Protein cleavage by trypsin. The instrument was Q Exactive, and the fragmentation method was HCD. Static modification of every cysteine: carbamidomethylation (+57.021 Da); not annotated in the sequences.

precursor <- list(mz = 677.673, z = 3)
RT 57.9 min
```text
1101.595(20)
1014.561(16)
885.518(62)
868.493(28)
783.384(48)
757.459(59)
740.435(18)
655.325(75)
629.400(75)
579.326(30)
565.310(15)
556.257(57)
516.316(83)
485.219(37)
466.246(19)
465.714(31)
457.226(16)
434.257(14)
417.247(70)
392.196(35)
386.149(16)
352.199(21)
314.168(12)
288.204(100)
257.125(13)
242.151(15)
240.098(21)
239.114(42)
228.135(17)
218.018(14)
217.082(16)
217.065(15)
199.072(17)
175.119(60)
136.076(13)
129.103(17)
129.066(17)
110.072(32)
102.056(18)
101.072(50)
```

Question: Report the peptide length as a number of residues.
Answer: A total of 17 residues.

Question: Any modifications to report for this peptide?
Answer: Yes. To report: oxidation on M1 and oxidation on M8.

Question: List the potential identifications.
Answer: M(+15.99)THVAVQM(+15.99)SEQQLVELR (99%)

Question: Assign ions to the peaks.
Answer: imm(Q) at 101.07; imm(E) at 102.06; imm(H) at 110.07; y1 at 175.12; SE-H2O internal at 199.07; SE internal at 217.08; VQ internal at 228.14; TH internal at 239.11; QL internal at 242.15; QQ internal at 257.13; y2 at 288.20; b3 at 386.15; b7 2+ at 392.20; y3 at 417.25; y7-H2O 2+ at 434.26; a4 at 457.23; b8 2+ at 465.71; b4 at 485.22; y4 at 516.32; b5 at 556.26; y5 at 629.40; b6 at 655.33; y6-NH3 at 740.44; y6 at 757.46; b7 at 783.38; y7-NH3 at 868.49; y7 at 885.52; y8 at 1014.56; y9 at 1101.60

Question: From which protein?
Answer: Spermatogenesis-associated serine-rich protein 2 (SPATS2, Q86XZ4), residues 316 to 332.

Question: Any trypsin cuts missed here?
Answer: None were missed.

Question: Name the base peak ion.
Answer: Assignment for m/z 288.204: y2, i.e. the last 2 residues (LR), charge 1+.